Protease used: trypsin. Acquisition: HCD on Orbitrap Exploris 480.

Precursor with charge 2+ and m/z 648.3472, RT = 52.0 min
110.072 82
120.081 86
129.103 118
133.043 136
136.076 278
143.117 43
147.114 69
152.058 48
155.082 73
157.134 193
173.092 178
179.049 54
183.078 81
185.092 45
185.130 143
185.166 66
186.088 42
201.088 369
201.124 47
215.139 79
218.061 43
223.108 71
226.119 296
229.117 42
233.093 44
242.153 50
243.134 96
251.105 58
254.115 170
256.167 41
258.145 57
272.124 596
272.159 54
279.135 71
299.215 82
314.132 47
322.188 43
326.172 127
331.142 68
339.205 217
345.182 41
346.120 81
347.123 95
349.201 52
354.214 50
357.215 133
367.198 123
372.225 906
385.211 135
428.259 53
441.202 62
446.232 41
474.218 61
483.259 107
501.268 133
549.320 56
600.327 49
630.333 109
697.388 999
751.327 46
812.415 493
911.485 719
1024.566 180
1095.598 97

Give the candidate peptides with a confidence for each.
- EAAIVDPVEPQK - 99%

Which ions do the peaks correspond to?
129.103 is y1-H2O, 147.114 is y1, 157.134 is int. AI-CO, 173.092 is a2, 183.078 is b2-H2O, 185.130 is int. AI, 201.088 is b2, 201.124 is int. VE-CO, 226.119 is int. PQ, 229.117 is int. VE, 254.115 is b3-H2O, 256.167 is int. AAI, 258.145 is y2-NH3, 272.124 is b3, 326.172 is int. PVE, 349.201 is y6^2, 354.214 is y3-H2O, 357.215 is a4, 367.198 is b4-H2O, 372.225 is y3, 385.211 is b4, 441.202 is int. DPVE, 483.259 is y4-H2O, 501.268 is y4, 600.327 is y5, 697.388 is y6, 812.415 is y7, 911.485 is y8, 1024.566 is y9, 1095.598 is y10

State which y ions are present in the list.
y1, y3, y4, y5, y6, y7, y8, y9 and y10.

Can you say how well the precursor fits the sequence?
The calculated m/z equals 648.3457; accordingly, the error equals +2.3 ppm.

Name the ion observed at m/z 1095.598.
At m/z 1095.598: y10, corresponding to the last 10 residues (AIVDPVEPQK), charge 1+.